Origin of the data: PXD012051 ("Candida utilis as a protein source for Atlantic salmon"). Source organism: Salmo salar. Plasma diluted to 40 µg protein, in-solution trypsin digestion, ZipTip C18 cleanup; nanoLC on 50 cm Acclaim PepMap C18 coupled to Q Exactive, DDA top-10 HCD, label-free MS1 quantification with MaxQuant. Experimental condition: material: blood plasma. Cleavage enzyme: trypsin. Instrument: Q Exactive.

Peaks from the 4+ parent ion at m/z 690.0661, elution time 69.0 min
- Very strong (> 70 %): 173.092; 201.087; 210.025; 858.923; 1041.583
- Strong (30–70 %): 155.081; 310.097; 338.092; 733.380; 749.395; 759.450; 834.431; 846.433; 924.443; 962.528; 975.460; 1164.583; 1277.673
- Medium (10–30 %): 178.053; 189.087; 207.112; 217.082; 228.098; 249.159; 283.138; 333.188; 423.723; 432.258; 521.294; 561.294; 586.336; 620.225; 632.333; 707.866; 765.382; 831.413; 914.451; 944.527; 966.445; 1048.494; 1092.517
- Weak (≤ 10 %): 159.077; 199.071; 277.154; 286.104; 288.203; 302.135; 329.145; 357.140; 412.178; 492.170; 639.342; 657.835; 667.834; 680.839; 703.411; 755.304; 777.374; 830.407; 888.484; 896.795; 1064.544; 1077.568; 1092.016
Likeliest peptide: AETGSESFTMGMNHLSDKTTAEVTGR (confident, 99%)
Molecular formula: C112H181N33O44S2; Mass error: -1.0 ppm; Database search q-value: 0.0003; Protein: Cystein proteinase inhibitor protein salarin (salarin, Q70SU8); Location: 235-260; Protein's organism: Salmo salar; Measured neutral mass: 2756.235 Da
Explained peaks:
  159.077 int(TG)
  173.092 a2
  189.087 int(SE-CO)
  199.071 int(SE-H2O)
  201.087 b2
  217.082 int(SE)
  302.135 b3
  333.188 y3
  432.258 y4
  561.294 y5
  632.333 y6
  639.342 y12^2
  707.866 y13^2
  733.380 y7
  830.407 y15^2
  834.431 y8
  858.923 y16^2
  924.443 y17^2
  944.527 y9-H2O
  962.528 y9
  966.445 y18-NH3^2
  1048.494 y19^2
  1077.568 y10
  1092.016 y20^2
  1164.583 y11
  1277.673 y12